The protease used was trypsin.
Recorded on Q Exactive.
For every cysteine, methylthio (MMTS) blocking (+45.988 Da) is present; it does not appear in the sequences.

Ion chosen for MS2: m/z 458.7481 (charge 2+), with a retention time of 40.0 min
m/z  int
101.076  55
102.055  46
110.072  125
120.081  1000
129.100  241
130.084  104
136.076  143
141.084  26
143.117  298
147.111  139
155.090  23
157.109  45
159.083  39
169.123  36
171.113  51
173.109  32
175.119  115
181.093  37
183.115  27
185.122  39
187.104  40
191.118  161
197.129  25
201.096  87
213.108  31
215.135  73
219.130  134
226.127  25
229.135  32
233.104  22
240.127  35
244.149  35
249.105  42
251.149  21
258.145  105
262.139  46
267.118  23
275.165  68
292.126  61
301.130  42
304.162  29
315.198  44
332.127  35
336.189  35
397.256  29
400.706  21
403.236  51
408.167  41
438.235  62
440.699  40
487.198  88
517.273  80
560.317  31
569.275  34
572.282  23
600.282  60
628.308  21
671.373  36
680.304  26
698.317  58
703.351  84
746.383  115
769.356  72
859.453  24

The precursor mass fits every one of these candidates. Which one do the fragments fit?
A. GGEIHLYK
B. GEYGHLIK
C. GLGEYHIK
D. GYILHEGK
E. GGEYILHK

C, peptide GLGEYHIK.

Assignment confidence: secure
Matched peaks:
102.06 → imm(E)
110.07 → imm(H)
130.08 → y1-NH3
136.08 → imm(Y)
143.12 → a2
147.11 → y1
171.11 → b2
397.26 → y3
560.32 → y4
746.38 → y6
859.45 → y7